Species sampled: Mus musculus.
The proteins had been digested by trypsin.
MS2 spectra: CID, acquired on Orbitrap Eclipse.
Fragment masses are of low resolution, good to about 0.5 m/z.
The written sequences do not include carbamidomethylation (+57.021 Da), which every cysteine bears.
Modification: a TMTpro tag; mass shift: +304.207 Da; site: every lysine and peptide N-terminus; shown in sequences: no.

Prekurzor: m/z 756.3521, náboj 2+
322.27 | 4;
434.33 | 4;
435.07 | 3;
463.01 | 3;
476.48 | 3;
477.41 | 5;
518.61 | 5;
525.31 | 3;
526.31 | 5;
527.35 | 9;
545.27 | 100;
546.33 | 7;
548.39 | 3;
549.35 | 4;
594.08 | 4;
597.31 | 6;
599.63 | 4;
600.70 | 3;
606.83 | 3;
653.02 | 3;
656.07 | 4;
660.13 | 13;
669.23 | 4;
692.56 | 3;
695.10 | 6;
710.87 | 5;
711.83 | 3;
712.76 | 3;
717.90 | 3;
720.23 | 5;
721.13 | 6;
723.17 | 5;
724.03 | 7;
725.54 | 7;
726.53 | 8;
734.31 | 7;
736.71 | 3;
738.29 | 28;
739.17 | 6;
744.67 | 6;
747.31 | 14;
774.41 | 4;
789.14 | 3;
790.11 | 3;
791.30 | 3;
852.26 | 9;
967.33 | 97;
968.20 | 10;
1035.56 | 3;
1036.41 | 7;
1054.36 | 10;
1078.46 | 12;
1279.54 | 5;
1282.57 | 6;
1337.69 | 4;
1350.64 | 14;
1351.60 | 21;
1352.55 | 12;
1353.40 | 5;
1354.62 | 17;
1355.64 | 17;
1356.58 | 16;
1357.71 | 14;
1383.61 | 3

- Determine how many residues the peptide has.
  The peptide is 10 residues long.

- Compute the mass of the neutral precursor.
  The m/z less the proton mass (1.00728), all multiplied by 2, is 1510.690 Da.

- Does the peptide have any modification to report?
  The answer is no.

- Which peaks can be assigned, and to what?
  434.33 is b1, 545.27 is y5, 546.33 is y5 iso1, 594.08 is b2, 660.13 is y6, 723.17 is b3, 747.31 is prec-H2O++, 852.26 is b4, 967.33 is b5, 968.20 is b5 iso1, 1036.41 is b6-H2O, 1054.36 is b6, 1078.46 is y9

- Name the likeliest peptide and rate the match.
  ECEEDSPVSR (0.99)

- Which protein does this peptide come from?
  Kinesin family member 13B (Kif13b, A0A286YCV9), residues 772 to 781.

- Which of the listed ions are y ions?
  y5, y6 and y9.

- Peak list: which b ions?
  b1, b2, b3, b4, b5 and b6.